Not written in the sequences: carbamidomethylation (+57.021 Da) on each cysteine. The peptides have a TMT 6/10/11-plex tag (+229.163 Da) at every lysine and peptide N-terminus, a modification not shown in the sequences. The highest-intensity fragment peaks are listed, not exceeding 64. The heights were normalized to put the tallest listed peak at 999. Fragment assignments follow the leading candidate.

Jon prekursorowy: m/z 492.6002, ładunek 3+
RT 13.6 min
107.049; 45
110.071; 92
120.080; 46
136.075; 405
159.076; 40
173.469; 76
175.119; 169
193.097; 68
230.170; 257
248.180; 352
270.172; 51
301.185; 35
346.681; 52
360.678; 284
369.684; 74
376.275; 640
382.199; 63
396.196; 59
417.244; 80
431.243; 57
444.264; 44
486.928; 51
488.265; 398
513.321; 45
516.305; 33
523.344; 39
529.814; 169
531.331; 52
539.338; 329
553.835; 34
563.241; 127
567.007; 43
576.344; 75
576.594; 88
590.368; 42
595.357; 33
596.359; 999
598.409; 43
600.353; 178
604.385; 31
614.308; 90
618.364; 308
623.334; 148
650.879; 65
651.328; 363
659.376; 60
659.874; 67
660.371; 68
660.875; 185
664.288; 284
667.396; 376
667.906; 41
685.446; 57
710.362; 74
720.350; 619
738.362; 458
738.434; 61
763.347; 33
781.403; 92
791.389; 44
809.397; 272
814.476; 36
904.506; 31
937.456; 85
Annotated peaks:
136.075	imm(Y)
159.076	int SA
230.170	tag ion
270.172	y2++
376.275	y1
431.243	b3
486.928	p-NH3+++
488.265	b4
539.338	y2
596.359	y3
623.334	a5
651.328	b5
667.396	y4
710.362	a6
720.350	b6-H2O
738.362	b6
738.434	y5
781.403	a7
791.389	b7-H2O
809.397	b7
937.456	b9
Hits: {"SGGGYSAAGYK": "almost certain, 99%"}
Modifications: only the fixed ones | Chemical formula: C60[13C]8H104N14[15N]2O20 | Theoretical neutral mass: 1474.7822 Da | Error: -2.3 ppm | Share of listed intensity explained: 60% | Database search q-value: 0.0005 | Taxon: Chaetomium thermophilum | Observed mass: 1474.779 Da | Residues whose order the peaks leave open: S1-G3

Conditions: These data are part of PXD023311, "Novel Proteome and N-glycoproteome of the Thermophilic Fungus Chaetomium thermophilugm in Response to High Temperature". The sample was prepared from Thermochaetoides thermophila. Conditions of this sample: strain: CGMCC 3.17990; material: mycelium; medium: CCM medium; time: 3 days growth; temperature: 30, 50 and 55 °C mixed in one TMT set; fraction: 11. Digestion: trypsin. Which instrument and fragmentation? Q Exactive Plus and HCD.